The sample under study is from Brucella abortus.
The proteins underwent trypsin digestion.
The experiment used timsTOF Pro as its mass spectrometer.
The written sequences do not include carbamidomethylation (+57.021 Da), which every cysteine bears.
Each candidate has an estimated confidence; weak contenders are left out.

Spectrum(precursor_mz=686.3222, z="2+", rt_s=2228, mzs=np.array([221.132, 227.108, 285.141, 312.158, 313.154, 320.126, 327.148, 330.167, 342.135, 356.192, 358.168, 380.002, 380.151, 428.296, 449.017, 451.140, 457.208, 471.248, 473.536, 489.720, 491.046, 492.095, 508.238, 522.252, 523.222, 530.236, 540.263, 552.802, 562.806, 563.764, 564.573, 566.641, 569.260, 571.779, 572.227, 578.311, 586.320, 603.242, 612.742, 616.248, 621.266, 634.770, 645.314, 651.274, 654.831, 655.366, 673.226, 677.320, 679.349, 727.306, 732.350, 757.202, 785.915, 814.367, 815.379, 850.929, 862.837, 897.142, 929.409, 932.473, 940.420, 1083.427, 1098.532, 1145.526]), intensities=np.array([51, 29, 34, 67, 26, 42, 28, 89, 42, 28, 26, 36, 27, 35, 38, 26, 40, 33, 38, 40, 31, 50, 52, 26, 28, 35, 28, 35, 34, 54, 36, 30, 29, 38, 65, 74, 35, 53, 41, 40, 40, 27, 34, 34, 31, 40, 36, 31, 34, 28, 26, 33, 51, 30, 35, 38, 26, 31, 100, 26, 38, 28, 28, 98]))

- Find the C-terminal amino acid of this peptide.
  Residue: lysine (K).

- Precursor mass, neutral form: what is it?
  The value is 1370.630 Da, the product of (m/z − 1.00728) and 2.

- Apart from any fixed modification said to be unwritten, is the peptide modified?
  Yes. Reportable: oxidation on M10.

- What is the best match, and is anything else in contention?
  IDTLDELDYM(ox)K, probability 0.99

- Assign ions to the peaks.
  y3 +YM(ox)K 457.208, y4 +D 572.227, y6 +EL 814.367, y7 +D 929.409, b3 +IDT 330.167, y4-64 508.238, y10-17^2 621.266, b3-18 312.158, b5-18 540.263, p-18^2 677.320

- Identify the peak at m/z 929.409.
  Ion y7 is the peak at m/z 929.409: the last 7 residues (DELDYMK), charge 1+.

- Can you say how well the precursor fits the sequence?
  m/z calculated: 686.3211. Resulting error: +1.7 ppm.

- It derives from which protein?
  Aconitate hydratase (acnA, Q57FS8), residues 871 to 881.

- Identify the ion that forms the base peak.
  It is y7 at m/z 929.409: the last 7 residues (DELDYMK), charge 1+.